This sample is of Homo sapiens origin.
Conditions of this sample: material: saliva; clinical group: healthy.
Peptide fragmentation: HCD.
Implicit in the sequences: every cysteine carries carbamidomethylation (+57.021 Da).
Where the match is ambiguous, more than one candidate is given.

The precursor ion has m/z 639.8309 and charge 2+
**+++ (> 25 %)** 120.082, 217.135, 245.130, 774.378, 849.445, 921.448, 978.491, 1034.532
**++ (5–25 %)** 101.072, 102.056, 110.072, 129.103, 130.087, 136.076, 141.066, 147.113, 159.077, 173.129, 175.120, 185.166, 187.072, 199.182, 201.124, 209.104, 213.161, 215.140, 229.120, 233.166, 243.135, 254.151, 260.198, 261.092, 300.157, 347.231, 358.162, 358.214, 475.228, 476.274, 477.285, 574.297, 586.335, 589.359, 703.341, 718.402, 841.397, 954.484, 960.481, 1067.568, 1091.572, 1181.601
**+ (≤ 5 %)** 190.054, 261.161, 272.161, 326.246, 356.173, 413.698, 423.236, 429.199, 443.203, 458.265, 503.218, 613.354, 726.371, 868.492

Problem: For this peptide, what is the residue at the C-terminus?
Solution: Arginine, written R.

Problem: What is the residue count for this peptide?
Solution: It has 11 residues.

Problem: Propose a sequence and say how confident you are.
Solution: {"PFIFAEVNADR": "almost certain"}

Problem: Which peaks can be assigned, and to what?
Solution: immonium E at 102.056, immonium F at 120.082, int AD-CO at 159.077, y1 at 175.120, int AD at 187.072, int EV-CO at 201.124, a2 at 217.135, int EV at 229.120, int FI-CO at 233.166, b2 at 245.130, int FI at 261.161, int AEV at 300.157, b3 at 358.214, y4 at 475.228, y5 at 574.297, y6 at 703.341, y7 at 774.378, y8 at 921.448, y9 at 1034.532, y10 at 1181.601